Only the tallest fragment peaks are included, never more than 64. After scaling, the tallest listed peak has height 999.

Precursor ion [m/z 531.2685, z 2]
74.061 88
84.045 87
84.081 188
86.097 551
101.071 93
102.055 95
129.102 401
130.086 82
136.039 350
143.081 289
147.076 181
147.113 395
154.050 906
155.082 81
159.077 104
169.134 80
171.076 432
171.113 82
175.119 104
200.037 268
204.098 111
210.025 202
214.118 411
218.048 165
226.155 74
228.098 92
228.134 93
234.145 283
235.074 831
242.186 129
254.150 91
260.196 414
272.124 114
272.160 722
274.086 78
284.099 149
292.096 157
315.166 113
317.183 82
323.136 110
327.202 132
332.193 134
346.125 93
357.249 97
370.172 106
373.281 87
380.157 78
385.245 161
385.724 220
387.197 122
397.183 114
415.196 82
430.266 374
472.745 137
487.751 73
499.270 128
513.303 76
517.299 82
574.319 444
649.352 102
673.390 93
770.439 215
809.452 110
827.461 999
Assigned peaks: 84.081 immonium K-NH3; 129.102 y1-H2O; 130.086 y1-NH3; 147.113 y1; 171.076 b2-CH4SO; 228.098 b3-CH4SO; 234.145 y2; 235.074 b2; 254.150 internal-GPV; 274.086 b3-H2O; 292.096 b3; 385.724 y8^2; 430.266 y4; 487.751 y10^2; 499.270 p-CH4SO^2; 517.299 y5; 574.319 y6; 673.390 y7; 770.439 y8; 809.452 y9-H2O; 827.461 y9
Possible identities:
- SM[Oxidation]GPVGSPVSK: 0.99
PTMs: oxidation on M2
Calculated mass: 1060.5223 Da
Mass error: +0.1 ppm
Explained intensity: 43%
Bond coverage: 9 of 10
Observed mass: 1060.522 Da
Termini: one end was not made by the enzyme
Order not shown by the fragments: P8-V9

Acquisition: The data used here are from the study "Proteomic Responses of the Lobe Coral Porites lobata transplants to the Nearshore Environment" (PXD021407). The biological material was derived from Porites lobata. Conditions of this sample: material: coral fragment; extract: host S9 post-mitochondrial protein fraction, tryptic digest. Enzymatic digestion was performed using trypsin. Instrument used: Q Exactive. Fragmentation used: HCD.